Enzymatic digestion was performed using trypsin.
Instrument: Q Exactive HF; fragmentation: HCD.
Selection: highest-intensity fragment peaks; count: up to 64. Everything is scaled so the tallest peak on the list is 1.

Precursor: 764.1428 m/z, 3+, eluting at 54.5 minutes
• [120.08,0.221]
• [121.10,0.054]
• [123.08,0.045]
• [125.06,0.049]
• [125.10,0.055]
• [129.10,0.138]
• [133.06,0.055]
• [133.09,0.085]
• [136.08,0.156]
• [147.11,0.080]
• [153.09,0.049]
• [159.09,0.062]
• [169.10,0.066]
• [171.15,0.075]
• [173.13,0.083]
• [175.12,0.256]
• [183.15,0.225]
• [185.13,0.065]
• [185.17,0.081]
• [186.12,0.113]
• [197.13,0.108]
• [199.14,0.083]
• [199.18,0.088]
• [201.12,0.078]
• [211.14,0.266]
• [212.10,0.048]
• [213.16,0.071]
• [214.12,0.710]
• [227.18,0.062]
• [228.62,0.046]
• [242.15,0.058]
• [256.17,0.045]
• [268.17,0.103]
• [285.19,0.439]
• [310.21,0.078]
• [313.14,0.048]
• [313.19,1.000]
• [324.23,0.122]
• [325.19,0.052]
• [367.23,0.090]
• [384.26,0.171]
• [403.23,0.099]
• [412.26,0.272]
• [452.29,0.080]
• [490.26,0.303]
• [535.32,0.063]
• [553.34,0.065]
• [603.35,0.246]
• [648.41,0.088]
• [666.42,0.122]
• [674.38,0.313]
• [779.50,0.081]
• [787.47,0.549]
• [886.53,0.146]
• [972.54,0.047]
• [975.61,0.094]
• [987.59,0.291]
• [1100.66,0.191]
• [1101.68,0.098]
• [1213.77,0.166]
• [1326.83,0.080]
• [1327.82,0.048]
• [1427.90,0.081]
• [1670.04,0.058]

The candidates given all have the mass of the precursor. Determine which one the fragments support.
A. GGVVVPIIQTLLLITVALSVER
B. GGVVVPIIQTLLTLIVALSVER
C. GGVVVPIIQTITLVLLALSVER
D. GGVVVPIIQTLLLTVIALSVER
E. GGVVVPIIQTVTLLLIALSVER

The peptide is GGVVVPIIQTLLLTVIALSVER (D). Match counts for b and y ions: 13 for A, 13 for B, 12 for C, 15 for D and 11 for E.

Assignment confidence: almost certain
Explained peaks: [(171.15, "int. VV-CO"), (173.13, "int. TV-CO"), (175.12, "y1"), (183.15, "int. PI-CO"), (185.13, "int. IA"), (185.17, "int. VI-CO"), (186.12, "a3"), (197.13, "int. VP"), (199.14, "int. VV"), (199.18, "int. II-CO"), (201.12, "int. TV"), (211.14, "int. PI"), (213.16, "int. VI"), (214.12, "b3"), (227.18, "int. II"), (242.15, "int. IQ"), (256.17, "int. GVV"), (285.19, "a4"), (310.21, "int. VPI"), (313.19, "b4"), (324.23, "int. PII"), (384.26, "a5"), (403.23, "y3"), (412.26, "b5"), (452.29, "int. PIIQ"), (490.26, "y4"), (553.34, "int. PIIQT"), (603.35, "y5"), (666.42, "int. PIIQTL"), (674.38, "y6"), (787.47, "y7"), (886.53, "y8"), (987.59, "y9"), (1100.66, "y10"), (1213.77, "y11"), (1326.83, "y12"), (1427.90, "y13"), (1670.04, "b17-H2O")]